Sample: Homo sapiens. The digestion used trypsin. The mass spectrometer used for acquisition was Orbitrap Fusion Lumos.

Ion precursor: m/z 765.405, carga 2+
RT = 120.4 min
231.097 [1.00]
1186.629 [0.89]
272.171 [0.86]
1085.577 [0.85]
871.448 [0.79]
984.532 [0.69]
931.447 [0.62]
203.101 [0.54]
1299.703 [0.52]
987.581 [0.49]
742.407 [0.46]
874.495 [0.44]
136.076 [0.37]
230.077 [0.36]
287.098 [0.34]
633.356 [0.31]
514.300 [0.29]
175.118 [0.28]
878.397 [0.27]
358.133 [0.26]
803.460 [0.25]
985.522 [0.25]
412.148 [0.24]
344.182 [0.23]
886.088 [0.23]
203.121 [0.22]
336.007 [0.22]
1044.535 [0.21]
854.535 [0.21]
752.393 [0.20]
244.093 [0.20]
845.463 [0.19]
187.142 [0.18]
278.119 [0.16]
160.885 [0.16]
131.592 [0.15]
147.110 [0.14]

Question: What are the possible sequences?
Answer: TELTTLEEVLEPR
Estimated confidence: confident
Alternative assignments: none

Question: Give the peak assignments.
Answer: 175.118 is y1+ +R, 272.171 is y2+ +P, 514.300 is y4+ +LE, 742.407 is y6+ +EV, 871.448 is y7+ +E, 984.532 is y8+ +L, 1085.577 is y9+ +T, 1186.629 is y10+ +T, 1299.703 is y11+ +L, 231.097 is b2+ +TE, 344.182 is b3+ +L, 203.101 is a2+

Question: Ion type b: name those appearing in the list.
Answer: b2 and b3.

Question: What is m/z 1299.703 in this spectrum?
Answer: For m/z 1299.703, the assignment is y11+: the last 11 residues (LTTLEEVLEPR), charge 1+.

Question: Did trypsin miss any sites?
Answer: There are none.

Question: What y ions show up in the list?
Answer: y1, y2, y4, y6, y7, y8, y9, y10 and y11.